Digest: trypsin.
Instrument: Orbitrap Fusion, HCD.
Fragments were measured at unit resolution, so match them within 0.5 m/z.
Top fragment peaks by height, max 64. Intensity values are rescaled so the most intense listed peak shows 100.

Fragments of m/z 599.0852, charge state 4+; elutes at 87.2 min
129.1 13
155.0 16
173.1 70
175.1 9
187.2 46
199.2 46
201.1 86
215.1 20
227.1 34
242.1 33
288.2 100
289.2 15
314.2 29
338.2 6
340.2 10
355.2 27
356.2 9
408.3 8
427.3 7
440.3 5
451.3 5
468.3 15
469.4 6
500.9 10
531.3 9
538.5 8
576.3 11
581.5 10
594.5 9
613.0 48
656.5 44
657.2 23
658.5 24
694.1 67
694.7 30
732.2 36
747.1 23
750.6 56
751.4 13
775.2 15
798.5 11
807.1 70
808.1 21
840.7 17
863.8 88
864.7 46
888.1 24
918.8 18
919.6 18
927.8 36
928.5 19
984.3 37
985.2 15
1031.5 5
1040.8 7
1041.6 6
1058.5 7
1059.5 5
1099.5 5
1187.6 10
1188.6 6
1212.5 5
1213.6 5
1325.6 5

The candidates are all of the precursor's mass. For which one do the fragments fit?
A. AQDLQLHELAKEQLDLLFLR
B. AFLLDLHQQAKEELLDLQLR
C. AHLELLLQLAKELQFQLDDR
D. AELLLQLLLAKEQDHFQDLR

The answer is D, AELLLQLLLAKEQDHFQDLR.

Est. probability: 0.99
Interpreted peaks:
* 173.1 = a2+
* 175.1 = y1+
* 201.1 = b2+
* 288.2 = y2+
* 314.2 = b3+
* 408.3 = y6++
* 427.3 = b4+
* 500.9 = y12+++
* 531.3 = y4+
* 538.5 = y13+++
* 576.3 = y14+++
* 656.5 = y16+++
* 658.5 = y10++
* 694.1 = y11++
* 732.2 = y18+++ or b13++
* 750.6 = y12++
* 775.2 = y19+++
* 807.1 = y13++
* 863.8 = y14++
* 927.8 = y15++
* 984.3 = y16++
* 1031.5 = y17-H2O++
* 1040.8 = y17++
* 1058.5 = y8+
* 1059.5 = y8+ isotope
* 1187.6 = y9+
* 1188.6 = y9+ isotope